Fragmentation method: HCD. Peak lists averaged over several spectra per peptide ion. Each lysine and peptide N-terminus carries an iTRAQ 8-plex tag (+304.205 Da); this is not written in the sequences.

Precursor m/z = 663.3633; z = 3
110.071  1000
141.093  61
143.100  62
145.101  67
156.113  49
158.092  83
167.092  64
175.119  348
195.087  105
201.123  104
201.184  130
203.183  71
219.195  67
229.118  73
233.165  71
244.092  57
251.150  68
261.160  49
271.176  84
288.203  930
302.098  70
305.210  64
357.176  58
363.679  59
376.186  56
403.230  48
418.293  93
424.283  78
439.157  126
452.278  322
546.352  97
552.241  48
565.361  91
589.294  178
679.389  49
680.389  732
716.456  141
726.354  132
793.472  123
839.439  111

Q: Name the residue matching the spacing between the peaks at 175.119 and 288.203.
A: Here the gap is 113.084, a match for leucine or isoleucine (L/I) with its residue mass of 113.084.

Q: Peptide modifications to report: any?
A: Nope.

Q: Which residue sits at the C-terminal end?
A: Arginine, R.

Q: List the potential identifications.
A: FLDILQDLHGEDLR, probability 0.99

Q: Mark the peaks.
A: 110.071 is immonium H, 158.092 is y1-NH3, 167.092 is int HG-CO, 175.119 is y1, 195.087 is int HG, 201.123 is int LD-CO, 229.118 is int LD, 244.092 is int QD, 251.150 is int LH, 271.176 is y2-NH3, 288.203 is y2, 302.098 is int GED, 305.210 is whole tag, 357.176 is int LQD, 363.679 is y6^2, 403.230 is y3, 424.283 is a1, 439.157 is int HGED, 452.278 is b1, 565.361 is b2, 589.294 is y5, 680.389 is b3, 726.354 is y6, 793.472 is b4, 839.439 is y7

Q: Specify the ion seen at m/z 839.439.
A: m/z 839.439 is identified as y7, representing the last 7 residues (LHGEDLR), charge 1+.